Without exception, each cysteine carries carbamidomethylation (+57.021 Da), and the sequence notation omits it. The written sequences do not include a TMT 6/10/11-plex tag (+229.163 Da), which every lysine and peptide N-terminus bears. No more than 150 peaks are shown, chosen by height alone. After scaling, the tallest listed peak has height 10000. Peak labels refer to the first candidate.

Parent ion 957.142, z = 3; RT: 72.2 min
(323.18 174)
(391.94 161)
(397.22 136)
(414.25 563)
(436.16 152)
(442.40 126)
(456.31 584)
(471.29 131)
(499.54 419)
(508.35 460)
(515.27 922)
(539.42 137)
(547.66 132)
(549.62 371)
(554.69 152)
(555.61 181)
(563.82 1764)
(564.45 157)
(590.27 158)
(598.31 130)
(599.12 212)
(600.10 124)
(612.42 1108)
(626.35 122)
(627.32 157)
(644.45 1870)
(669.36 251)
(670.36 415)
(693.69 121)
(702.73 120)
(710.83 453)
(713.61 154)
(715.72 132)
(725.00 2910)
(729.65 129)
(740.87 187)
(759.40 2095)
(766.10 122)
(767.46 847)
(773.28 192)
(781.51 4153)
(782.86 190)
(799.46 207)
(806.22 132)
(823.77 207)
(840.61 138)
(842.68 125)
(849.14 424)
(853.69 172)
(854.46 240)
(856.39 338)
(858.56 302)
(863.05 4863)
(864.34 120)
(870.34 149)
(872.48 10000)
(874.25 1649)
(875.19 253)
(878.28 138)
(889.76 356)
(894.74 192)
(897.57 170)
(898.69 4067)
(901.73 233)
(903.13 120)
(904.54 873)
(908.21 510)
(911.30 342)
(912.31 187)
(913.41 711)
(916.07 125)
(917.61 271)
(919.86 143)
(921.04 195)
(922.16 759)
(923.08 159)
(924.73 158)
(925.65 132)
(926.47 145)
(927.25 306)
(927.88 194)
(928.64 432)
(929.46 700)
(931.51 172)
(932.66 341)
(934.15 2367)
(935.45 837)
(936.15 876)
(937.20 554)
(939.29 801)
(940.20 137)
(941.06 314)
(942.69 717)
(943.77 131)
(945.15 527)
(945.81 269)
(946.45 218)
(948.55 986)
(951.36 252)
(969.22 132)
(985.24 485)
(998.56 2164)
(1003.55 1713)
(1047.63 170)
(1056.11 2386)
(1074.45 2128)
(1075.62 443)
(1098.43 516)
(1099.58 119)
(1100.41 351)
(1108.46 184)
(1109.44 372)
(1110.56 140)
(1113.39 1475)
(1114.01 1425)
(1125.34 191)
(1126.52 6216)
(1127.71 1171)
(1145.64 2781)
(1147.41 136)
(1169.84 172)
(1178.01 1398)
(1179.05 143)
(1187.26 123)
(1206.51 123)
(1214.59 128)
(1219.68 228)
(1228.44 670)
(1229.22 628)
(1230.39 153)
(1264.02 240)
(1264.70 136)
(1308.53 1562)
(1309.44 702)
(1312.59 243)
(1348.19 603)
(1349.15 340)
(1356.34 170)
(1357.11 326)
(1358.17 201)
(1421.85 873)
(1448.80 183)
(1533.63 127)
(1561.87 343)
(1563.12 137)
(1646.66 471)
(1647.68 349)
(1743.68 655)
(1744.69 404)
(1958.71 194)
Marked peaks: 414.25 -> y4, 515.27 -> y5, 644.45 -> y6, 759.40 -> y7, 874.25 -> y8, 1003.55 -> y9, 1074.45 -> y10, 1145.64 -> y11, 1308.53 -> y12, 1421.85 -> y13, 1646.66 -> y15, 1743.68 -> y16, 872.48 -> y16++, 936.15 -> y17++, 1264.02 -> y23++, 456.31 -> b6++, 1126.52 -> b8, 563.82 -> b8++, 612.42 -> b9++, 725.00 -> b11++, 1561.87 -> b12, 781.51 -> b12++, 863.05 -> b13++, 898.69 -> b14++, 934.15 -> b15++, 1056.11 -> b17++, 1113.39 -> b18++, 1178.01 -> b19++, 1312.59 -> b22++, 1348.19 -> b23++, 856.39 -> y8-H2O, 1219.68 -> b20-H2O++, 998.56 -> b7 or b16++, 951.36 -> parent-H2O+++, 875.19 -> y8 13C, 1075.62 -> y10 13C, 1127.71 -> b8 13C, 1309.44 -> y12 13C, 1647.68 -> y15 13C, 1744.69 -> y16 13C
Peptide matches:
#1 IRGPEESQPPQLYAAEDDETPAAR (firm)
Theoretical neutral mass: 2868.4093 Da
Intensity explained: 69%
Bond coverage: 17 of 23
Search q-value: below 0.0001
Taxon: Mus musculus

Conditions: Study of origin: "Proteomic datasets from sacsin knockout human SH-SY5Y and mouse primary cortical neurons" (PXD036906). The sample was prepared from Mus musculus. The sample was digested using trypsin. Fragmentation: CID. Low-resolution MS/MS; allow 0.5 m/z on fragment masses.